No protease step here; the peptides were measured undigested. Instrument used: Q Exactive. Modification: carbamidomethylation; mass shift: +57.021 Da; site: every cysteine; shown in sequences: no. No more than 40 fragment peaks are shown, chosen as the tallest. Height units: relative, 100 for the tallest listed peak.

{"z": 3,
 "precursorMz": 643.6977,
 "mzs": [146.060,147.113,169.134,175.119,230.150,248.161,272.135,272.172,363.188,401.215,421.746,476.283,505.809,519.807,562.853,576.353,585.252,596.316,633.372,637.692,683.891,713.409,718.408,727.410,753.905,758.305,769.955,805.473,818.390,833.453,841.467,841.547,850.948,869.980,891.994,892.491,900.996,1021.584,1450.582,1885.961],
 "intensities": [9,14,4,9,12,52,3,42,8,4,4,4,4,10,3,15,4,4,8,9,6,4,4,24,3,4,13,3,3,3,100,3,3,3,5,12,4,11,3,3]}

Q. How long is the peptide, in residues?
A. Residues: 17.

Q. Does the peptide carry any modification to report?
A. No modifications to list.

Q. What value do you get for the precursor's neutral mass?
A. A neutral mass of 1928.071 Da follows from (m/z − 1.00728) × 3.

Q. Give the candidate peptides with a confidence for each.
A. VERRLTSPVINTSLDTK
Match confidence: 99%

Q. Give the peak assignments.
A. 841.467 -> b15++; 248.161 -> y2; 727.410 -> b13++; 576.353 -> b10++; 147.113 -> y1; 230.150 -> y2-H2O; 1021.584 -> b9-NH3; 519.807 -> b9++; 637.692 -> precursor-H2O+++; 633.372 -> b11++; 363.188 -> y3; 683.891 -> b12++; 891.994 -> b16++; 421.746 -> b7++; 718.408 -> b13-H2O++

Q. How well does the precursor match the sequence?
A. Computed m/z 643.6970, giving +1.1 ppm error.

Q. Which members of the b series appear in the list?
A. b7, b9, b10, b11, b12, b13, b15 and b16.

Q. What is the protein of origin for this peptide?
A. Ankyrin repeat domain-containing protein 13A (Ankrd13a, Q80UP5, Mus musculus), residues 223 to 239.

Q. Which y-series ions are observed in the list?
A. y1, y2 and y3.